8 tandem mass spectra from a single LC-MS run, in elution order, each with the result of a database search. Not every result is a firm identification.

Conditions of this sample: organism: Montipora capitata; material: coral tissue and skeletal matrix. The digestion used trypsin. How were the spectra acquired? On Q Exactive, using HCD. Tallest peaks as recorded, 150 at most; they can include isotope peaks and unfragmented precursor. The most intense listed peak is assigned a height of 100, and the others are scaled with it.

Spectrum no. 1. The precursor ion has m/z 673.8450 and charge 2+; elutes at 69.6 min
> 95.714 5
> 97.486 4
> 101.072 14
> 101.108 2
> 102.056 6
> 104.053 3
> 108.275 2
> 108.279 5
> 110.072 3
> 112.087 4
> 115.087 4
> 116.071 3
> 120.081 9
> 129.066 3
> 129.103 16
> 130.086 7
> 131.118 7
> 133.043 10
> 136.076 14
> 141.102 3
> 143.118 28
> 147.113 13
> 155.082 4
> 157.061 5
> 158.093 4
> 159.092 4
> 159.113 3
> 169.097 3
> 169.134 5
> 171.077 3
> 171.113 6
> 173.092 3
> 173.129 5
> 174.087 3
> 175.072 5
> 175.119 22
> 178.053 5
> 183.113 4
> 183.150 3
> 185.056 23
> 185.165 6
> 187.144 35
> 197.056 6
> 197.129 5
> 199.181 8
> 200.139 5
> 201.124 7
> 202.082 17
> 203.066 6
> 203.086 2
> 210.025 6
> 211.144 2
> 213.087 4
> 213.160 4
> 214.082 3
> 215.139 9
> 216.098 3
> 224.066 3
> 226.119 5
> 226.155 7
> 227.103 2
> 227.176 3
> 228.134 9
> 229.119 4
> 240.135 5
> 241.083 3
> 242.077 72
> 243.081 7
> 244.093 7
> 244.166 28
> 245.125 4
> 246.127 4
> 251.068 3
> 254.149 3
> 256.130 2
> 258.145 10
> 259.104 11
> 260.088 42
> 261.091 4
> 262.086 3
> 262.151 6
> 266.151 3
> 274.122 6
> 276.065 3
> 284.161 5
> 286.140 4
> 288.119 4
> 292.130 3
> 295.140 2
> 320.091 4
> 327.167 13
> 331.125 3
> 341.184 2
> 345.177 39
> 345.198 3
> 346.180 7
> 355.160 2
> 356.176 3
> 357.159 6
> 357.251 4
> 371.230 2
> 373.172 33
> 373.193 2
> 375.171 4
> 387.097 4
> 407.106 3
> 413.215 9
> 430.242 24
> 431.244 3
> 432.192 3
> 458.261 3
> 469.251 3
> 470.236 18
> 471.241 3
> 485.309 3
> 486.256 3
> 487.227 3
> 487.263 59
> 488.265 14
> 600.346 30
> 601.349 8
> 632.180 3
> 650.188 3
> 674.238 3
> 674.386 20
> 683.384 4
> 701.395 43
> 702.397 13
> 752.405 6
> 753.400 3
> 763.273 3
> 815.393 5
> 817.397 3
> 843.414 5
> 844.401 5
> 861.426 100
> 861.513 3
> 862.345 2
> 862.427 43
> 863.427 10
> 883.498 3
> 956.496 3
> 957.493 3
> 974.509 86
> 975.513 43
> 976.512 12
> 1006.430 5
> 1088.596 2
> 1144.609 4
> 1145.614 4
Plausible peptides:
  N[Deamidated]SGLIC[Carbamidomethyl]TLGPASR (prob. 0.99)
Interpreted peaks: y1 at 175.12; y2 at 262.15; y4 at 430.24; y5 at 487.26; y6 at 600.35; y7 at 701.40; y8 at 861.43; y9 at 974.51; y11 at 1144.61; b2 at 203.07; b3 at 260.09; b4 at 373.17; b5 at 486.26; y1-NH3 at 158.09; y2-NH3 at 245.13; y4-NH3 at 413.22; y5-H2O at 469.25; y5-NH3 at 470.24; y7-H2O at 683.38; y8-H2O at 843.41; y8-NH3 at 844.40; y9-H2O at 956.50; b2-H2O at 185.06; b3-H2O at 242.08; b4-H2O at 355.16; a2 at 175.07; a4 at 345.18; a5 at 458.26; PA-CO internal at 141.10; GL-CO internal at 143.12; GP internal at 155.08; PA internal at 169.10; GL internal at 171.11; TL-CO internal at 187.14; TL-H2O internal at 197.13; LI-CO internal at 199.18; TL internal at 215.14; GPA internal at 226.12; LI internal at 227.18; SGL-H2O internal at 240.14; IC[Carbamidomethyl]-CO internal at 246.13; PAS internal at 256.13; SGL internal at 258.15; C[Carbamidomethyl]T internal at 262.09; IC[Carbamidomethyl] internal at 274.12; IC[Carbamidomethyl]T-H2O internal at 357.16; SGLI internal at 371.23; IC[Carbamidomethyl]T internal at 375.17; C[Carbamidomethyl]TLG internal at 432.19; R-NH3 immonium at 112.09; C(cam) immonium at 133.04; b3-H2O iso1 at 243.08; b3 iso1 at 261.09; a4 iso1 at 346.18; y4 iso1 at 431.24; y5-NH3 iso1 at 471.24; y5 iso1 at 488.27; y6 iso1 at 601.35; y7 iso1 at 702.40; y8 iso1 at 862.43; y8 iso2 at 863.43; y9-H2O iso1 at 957.49; y9 iso1 at 975.51; y9 iso2 at 976.51; y11 iso1 at 1145.61

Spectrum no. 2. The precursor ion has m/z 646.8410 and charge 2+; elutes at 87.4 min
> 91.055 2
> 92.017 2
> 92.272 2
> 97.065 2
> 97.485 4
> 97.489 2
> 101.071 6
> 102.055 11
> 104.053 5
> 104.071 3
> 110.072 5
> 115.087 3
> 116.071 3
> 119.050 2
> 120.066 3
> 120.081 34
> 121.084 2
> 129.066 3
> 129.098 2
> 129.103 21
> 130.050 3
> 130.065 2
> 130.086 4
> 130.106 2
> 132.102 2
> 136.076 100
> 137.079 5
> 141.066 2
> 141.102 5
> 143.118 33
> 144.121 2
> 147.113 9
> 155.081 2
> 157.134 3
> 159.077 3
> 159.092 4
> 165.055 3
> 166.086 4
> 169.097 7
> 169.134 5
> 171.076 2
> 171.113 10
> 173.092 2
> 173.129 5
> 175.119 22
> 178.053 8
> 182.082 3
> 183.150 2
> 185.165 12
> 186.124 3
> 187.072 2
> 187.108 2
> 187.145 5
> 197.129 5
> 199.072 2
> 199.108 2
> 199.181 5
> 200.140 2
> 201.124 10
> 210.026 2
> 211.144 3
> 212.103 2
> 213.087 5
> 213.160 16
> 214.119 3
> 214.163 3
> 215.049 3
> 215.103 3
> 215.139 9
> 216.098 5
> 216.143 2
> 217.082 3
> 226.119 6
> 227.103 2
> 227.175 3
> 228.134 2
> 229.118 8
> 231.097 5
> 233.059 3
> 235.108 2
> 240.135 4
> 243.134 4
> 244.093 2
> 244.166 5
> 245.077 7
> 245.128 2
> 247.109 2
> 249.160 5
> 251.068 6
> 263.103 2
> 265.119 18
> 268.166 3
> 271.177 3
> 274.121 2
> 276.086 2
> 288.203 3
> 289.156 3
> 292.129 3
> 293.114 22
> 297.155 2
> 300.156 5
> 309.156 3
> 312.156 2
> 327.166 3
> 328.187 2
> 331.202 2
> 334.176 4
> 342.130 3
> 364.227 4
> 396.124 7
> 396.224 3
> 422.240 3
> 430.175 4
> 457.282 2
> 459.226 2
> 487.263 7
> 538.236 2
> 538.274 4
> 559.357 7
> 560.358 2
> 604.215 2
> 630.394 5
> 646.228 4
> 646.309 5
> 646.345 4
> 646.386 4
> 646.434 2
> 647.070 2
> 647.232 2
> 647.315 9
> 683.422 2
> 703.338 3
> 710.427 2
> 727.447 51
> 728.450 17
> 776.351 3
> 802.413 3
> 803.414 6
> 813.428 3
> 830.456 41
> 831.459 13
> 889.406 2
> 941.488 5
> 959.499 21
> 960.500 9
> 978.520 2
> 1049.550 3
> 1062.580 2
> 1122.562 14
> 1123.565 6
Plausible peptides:
  GIYECPAGTILR (prob. 0.99)
Interpreted peaks: y1 at 175.12; y2 at 288.20; y5 at 559.36; y6 at 630.39; y7 at 727.45; y7++ at 364.23; y8 at 830.46; y9 at 959.50; y10 at 1122.56; b2 at 171.11; b3 at 334.18; y2-NH3 at 271.18; y7-NH3 at 710.43; y8-NH3 at 813.43; y9-H2O at 941.49; a2 at 143.12; AG-CO internal at 101.07; AG internal at 129.07; GT-H2O internal at 141.07; PA-CO internal at 141.10; GT internal at 159.08; PA internal at 169.10; TI-CO internal at 187.15; TI-H2O internal at 197.13; IL-CO internal at 199.18; EC-H2O internal at 215.05; TI internal at 215.14; PAG internal at 226.12; IL internal at 227.18; EC internal at 233.06; YE-CO internal at 265.12; YE internal at 293.11; PAGT internal at 327.17; YEC internal at 396.12; E immonium at 102.06; Y immonium at 136.08; Y immonium iso1 at 137.08; a2 iso1 at 144.12; TI internal iso1 at 216.14; y5 iso1 at 560.36; y7 iso1 at 728.45; y8 iso1 at 831.46; y9 iso1 at 960.50; y10 iso1 at 1123.57

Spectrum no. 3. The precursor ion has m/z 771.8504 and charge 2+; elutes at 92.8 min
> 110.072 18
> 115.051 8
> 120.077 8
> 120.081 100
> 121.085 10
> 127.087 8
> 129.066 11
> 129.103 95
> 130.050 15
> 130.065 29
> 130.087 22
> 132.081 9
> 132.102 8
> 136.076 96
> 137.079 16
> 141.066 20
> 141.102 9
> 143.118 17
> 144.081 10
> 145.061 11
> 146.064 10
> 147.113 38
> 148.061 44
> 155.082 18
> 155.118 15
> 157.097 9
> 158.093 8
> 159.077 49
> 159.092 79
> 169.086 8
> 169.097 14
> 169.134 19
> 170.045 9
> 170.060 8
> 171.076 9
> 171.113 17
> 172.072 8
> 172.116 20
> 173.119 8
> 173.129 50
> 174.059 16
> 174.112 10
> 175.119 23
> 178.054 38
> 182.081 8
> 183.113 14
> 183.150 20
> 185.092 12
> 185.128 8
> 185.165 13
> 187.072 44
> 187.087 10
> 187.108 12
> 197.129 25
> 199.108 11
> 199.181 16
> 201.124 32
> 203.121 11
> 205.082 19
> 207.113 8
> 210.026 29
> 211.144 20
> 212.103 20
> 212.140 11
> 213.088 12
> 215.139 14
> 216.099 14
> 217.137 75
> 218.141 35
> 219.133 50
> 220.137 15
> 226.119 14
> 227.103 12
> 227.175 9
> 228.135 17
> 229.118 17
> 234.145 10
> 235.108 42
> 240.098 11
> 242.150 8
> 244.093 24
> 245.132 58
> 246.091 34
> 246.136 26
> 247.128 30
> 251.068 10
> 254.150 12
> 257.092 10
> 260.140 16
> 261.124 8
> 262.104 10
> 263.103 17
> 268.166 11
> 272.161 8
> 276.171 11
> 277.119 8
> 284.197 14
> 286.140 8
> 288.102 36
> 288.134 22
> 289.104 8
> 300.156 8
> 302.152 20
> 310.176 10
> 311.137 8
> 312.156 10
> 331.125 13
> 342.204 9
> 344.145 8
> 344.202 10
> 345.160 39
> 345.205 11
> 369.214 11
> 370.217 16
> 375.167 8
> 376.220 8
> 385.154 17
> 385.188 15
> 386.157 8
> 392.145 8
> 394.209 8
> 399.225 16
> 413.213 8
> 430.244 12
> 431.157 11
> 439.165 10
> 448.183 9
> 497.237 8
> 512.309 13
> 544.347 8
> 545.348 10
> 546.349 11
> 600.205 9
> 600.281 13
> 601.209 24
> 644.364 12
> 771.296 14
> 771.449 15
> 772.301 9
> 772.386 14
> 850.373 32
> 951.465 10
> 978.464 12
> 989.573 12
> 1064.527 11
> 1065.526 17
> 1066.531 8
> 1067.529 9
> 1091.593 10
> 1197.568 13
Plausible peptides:
  GEGSSFKPGFTWGGE (prob. 0.85)
Termini: one end was not made by the enzyme
Interpreted peaks: y1 at 148.06; y2 at 205.08; y3 at 262.10; y4 at 448.18; y8 at 850.37; y9 at 978.46; b2 at 187.07; b3 at 244.09; b4 at 331.13; y1-H2O at 130.05; a2 at 159.08; a3 at 216.10; PGF internal at 302.15; FKPG internal at 430.24; F immonium at 120.08; W immonium at 159.09; F immonium iso1 at 121.09

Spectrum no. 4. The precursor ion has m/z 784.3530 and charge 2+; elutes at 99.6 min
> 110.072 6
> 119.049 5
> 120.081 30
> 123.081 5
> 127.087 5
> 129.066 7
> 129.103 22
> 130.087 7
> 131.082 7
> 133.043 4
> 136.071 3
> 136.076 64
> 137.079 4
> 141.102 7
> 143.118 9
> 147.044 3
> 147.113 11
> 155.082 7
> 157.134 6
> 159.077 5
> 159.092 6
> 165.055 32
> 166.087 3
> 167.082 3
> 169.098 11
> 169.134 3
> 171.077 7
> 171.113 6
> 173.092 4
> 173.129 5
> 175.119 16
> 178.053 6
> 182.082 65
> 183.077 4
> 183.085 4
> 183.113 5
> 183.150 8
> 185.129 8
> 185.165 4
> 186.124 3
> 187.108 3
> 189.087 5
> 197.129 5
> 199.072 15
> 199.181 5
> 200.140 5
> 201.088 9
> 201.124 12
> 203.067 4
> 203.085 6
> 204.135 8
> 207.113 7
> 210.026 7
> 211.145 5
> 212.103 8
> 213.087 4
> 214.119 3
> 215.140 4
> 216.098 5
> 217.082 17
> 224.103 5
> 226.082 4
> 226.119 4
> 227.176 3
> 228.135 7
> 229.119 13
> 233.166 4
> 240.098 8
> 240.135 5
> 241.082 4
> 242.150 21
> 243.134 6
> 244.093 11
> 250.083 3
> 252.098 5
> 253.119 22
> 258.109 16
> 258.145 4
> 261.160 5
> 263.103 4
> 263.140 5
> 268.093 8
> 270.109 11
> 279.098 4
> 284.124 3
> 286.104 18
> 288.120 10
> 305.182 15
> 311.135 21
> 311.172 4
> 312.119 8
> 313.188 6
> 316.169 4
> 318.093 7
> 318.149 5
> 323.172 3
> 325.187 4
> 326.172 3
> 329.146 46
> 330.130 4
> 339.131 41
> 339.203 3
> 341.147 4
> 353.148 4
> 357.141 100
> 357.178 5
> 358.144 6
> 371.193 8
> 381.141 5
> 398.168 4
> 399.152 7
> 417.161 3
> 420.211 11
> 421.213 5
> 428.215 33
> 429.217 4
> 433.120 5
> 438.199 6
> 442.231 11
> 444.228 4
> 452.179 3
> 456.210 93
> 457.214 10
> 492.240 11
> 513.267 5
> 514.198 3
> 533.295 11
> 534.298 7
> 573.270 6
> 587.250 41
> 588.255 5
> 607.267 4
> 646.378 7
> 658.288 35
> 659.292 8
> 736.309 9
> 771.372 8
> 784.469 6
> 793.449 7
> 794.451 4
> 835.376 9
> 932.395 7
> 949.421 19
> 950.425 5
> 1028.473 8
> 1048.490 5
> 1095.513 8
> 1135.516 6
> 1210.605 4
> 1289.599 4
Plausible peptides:
  YDGPSVNVEDMWR (prob. 0.90)
Termini: one end was not made by the enzyme
Interpreted peaks: y1 at 175.12; y3 at 492.24; y4 at 607.27; y5 at 736.31; y6 at 835.38; y7 at 949.42; y8 at 1048.49; y9 at 1135.52; y11 at 1289.60; b2 at 279.10; y7-NH3 at 932.40; Y immonium at 136.08; W immonium at 159.09; Y immonium iso1 at 137.08; y7 iso1 at 950.43

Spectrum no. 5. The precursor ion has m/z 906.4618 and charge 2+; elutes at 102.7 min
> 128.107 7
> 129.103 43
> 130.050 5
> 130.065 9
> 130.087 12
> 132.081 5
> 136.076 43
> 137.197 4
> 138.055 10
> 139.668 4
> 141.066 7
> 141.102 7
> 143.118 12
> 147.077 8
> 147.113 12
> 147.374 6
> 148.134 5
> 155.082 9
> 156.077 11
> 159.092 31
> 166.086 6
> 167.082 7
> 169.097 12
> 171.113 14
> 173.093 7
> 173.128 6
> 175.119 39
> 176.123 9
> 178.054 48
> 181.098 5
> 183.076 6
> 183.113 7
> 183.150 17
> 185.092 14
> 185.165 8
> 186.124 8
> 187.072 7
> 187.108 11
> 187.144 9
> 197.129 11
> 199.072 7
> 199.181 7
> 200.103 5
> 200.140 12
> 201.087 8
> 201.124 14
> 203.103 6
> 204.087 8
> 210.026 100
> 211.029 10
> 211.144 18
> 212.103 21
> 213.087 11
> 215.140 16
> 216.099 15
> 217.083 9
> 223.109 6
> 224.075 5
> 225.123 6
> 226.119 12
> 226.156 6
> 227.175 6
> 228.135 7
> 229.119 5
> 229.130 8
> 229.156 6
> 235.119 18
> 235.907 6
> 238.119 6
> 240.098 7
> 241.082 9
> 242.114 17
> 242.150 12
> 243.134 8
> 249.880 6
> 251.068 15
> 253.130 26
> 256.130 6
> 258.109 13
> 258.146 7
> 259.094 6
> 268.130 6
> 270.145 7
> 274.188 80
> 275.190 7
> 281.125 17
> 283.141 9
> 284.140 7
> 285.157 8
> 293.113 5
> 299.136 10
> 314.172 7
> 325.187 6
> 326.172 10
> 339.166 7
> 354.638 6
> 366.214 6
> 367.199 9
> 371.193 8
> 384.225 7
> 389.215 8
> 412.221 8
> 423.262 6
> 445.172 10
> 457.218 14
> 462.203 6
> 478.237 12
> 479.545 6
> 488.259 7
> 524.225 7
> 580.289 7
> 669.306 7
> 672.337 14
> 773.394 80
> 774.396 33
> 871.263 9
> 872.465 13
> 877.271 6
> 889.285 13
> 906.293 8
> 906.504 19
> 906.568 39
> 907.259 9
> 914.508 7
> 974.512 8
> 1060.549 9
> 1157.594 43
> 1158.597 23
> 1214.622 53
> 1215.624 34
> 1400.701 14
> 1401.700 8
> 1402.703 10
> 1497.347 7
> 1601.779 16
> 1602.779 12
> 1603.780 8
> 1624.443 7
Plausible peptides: no reliable match

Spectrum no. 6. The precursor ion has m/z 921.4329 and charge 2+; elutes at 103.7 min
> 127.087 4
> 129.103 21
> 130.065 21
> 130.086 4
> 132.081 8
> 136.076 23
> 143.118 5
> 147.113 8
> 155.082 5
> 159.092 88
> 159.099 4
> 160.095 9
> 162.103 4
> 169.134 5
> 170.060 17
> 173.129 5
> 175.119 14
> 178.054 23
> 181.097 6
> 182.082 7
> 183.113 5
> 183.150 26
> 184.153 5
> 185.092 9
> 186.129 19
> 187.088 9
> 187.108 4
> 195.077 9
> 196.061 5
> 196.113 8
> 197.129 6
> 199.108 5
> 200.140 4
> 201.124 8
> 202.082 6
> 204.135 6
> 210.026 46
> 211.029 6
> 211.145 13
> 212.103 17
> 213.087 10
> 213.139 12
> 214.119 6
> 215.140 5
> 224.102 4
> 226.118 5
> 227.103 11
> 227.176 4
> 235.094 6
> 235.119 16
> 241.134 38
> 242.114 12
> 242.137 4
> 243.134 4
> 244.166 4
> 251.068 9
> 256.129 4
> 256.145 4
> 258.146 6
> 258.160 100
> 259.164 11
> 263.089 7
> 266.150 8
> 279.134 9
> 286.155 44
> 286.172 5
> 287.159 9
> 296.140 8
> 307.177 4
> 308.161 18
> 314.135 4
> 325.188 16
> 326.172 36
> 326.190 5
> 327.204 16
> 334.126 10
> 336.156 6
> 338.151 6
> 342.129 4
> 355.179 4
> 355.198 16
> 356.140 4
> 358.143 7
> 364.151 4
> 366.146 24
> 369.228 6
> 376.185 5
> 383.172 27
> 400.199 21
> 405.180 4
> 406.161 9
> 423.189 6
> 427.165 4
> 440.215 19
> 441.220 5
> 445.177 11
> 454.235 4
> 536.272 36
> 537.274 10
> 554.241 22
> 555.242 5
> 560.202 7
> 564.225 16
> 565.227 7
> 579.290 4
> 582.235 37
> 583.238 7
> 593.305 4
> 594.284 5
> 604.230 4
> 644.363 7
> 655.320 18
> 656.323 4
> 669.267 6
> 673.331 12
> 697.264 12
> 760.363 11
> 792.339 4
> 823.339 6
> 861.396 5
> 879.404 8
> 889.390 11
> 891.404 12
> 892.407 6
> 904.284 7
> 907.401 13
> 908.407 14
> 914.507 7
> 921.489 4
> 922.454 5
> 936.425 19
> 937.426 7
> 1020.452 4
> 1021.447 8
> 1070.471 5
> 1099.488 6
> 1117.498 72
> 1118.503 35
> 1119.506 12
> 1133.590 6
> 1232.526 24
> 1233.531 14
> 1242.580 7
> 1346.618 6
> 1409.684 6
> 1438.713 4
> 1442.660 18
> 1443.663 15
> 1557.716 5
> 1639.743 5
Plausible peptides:
  WVNPIDPEMSHPSGLY (prob. 0.99)
Termini: one end was not made by the enzyme
Interpreted peaks: y1 at 182.08; y5 at 536.27; y6 at 673.33; y7 at 760.36; y8 at 891.40; y9 at 1020.45; y10 at 1117.50; y11 at 1232.53; y13 at 1442.66; b2 at 286.16; b3 at 400.20; y6-H2O at 655.32; y10-H2O at 1099.49; b3-NH3 at 383.17; b5-NH3 at 593.31; a2 at 258.16; PSG-H2O internal at 224.10; PSG internal at 242.11; SGL internal at 258.15; NPI internal at 325.19; PID internal at 326.17; DPE internal at 342.13; PSGL internal at 355.20; MSH internal at 356.14; PEM internal at 358.14; NPID internal at 440.22; PEMS internal at 445.18; PEMSH internal at 582.24; Y immonium at 136.08; W immonium at 159.09; W immonium iso1 at 160.10; a2 iso1 at 259.16; b2 iso1 at 287.16; NPI internal iso1 at 326.19; NPID internal iso1 at 441.22; y5 iso1 at 537.27; PEMSH internal iso1 at 583.24; y6-H2O iso1 at 656.32; y8 iso1 at 892.41; y10 iso1 at 1118.50; y10 iso2 at 1119.51; y11 iso1 at 1233.53; y13 iso1 at 1443.66

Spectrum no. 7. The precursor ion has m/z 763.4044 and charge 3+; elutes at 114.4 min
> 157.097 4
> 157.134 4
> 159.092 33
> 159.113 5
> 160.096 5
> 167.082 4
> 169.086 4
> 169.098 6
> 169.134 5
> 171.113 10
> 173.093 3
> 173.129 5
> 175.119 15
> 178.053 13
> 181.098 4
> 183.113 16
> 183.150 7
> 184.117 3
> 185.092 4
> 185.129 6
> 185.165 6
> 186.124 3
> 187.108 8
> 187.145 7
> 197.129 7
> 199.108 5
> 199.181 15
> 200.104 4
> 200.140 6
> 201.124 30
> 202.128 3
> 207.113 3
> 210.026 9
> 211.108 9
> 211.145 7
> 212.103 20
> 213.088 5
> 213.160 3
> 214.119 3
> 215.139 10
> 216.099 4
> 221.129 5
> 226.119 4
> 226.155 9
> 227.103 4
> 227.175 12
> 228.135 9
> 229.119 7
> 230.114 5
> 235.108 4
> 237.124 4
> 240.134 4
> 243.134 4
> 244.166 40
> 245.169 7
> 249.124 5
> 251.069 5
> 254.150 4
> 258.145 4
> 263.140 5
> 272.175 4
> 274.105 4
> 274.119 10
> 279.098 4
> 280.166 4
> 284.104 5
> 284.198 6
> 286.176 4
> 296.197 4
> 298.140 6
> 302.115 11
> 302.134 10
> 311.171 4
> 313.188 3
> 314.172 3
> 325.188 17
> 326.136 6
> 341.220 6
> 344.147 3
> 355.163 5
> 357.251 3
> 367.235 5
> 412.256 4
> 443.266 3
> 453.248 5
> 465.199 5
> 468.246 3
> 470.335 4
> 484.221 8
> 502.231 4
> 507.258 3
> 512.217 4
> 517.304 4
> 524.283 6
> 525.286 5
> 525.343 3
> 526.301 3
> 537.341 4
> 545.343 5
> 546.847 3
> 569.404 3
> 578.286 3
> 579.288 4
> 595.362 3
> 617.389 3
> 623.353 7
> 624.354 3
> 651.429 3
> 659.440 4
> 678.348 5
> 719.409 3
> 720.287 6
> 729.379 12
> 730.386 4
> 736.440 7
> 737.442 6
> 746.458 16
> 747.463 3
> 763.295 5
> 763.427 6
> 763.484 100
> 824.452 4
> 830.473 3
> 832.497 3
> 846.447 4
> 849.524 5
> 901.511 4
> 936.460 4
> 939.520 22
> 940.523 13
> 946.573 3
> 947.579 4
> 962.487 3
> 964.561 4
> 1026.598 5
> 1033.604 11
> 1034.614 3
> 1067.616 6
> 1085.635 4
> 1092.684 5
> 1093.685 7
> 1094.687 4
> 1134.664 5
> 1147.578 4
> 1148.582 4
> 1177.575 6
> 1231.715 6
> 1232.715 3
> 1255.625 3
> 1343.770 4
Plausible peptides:
  EVDWLSDVYLKPLPDTTAPK via the M+1 peak (prob. 0.90)
Interpreted peaks: y2 at 244.17; y5 at 517.30; y7 at 729.38; y9 at 939.52; y10 at 1067.62; y12 at 1343.77; b2 at 229.12; b3 at 344.15; y2-H2O at 226.16; y8-H2O at 824.45; b2-H2O at 211.11; b3-H2O at 326.14; b4-H2O at 512.22; a2 at 201.12; SDV internal at 302.13; SDVY internal at 465.20; DWLS internal at 502.23; W immonium at 159.09; W immonium iso1 at 160.10; a2 iso1 at 202.13; y2 iso1 at 245.17; y7 iso1 at 730.39; y9 iso1 at 940.52

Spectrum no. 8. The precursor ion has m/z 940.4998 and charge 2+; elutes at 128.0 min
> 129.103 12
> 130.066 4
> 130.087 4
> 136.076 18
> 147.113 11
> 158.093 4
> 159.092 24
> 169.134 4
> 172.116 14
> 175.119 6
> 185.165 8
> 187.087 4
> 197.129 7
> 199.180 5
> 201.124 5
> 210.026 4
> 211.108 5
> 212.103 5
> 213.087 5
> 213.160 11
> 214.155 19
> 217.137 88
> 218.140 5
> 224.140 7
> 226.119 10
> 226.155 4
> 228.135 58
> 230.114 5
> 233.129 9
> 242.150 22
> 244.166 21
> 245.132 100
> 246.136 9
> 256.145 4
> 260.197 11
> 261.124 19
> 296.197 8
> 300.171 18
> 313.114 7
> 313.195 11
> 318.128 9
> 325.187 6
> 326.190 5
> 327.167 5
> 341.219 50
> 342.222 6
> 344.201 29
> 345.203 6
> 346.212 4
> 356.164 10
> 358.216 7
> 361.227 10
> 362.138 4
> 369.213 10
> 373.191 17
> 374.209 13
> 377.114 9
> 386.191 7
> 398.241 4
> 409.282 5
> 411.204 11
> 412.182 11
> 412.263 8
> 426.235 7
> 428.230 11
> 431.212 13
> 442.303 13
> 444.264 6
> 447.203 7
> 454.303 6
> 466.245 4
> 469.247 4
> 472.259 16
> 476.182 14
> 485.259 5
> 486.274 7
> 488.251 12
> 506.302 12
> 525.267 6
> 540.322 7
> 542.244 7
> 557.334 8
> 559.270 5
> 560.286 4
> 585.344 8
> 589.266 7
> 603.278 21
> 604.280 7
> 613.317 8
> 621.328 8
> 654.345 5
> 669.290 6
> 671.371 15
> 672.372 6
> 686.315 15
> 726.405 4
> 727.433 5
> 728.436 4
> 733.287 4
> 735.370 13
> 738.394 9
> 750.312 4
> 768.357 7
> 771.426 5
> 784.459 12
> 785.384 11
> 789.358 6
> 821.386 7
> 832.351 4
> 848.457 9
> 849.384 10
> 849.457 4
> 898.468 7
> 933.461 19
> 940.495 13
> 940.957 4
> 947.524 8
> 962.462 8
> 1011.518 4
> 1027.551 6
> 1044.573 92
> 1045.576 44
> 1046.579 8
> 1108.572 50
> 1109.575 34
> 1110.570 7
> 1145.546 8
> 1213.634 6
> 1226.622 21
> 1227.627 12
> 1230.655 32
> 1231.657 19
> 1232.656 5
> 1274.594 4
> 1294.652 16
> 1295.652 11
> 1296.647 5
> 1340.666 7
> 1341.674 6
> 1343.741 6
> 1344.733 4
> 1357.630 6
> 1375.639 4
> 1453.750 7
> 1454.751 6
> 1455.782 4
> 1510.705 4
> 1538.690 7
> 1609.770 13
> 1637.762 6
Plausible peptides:
  MLVQLWPYINDM[Oxidation]VIK via the M+1 peak (prob. 0.99)
Interpreted peaks: y1 at 147.11; y2 at 260.20; y4 at 506.30; y5 at 621.33; y6 at 735.37; y7 at 848.46; y8 at 1011.52; y9 at 1108.57; y10 at 1294.65; b2 at 245.13; b3 at 344.20; b4 at 472.26; b5 at 585.34; b6 at 771.43; y1-H2O at 129.10; y1-NH3 at 130.09; y4-CH4SO at 442.30; y5-CH4SO at 557.33; y6-CH4SO at 671.37; y7-CH4SO at 784.46; y8-CH4SO at 947.52; y9-CH4SO at 1044.57; y10-CH4SO at 1230.66; y11-CH4SO at 1343.74; a2 at 217.14; a4 at 444.26; LVQ internal at 341.22; DM[Oxidation]V internal at 362.14; PYI internal at 374.21; NDM[Oxidation] internal at 377.11; QLW internal at 428.23; WPY internal at 447.20; LVQL internal at 454.30; NDM[Oxidation]V internal at 476.18; PYIN internal at 488.25; LWPY internal at 560.29; PYIND internal at 603.28; PYINDM[Oxidation] internal at 750.31; Y immonium at 136.08; W immonium at 159.09; a2 iso1 at 218.14; b2 iso1 at 246.14; LVQ internal iso1 at 342.22; b3 iso1 at 345.20; PYIND internal iso1 at 604.28; y6-CH4SO iso1 at 672.37; y7 iso1 at 849.46; y9-CH4SO iso1 at 1045.58; y9-CH4SO iso2 at 1046.58; y9 iso1 at 1109.58; y9 iso2 at 1110.57; y10-CH4SO iso1 at 1231.66; y10-CH4SO iso2 at 1232.66; y10 iso1 at 1295.65; y10 iso2 at 1296.65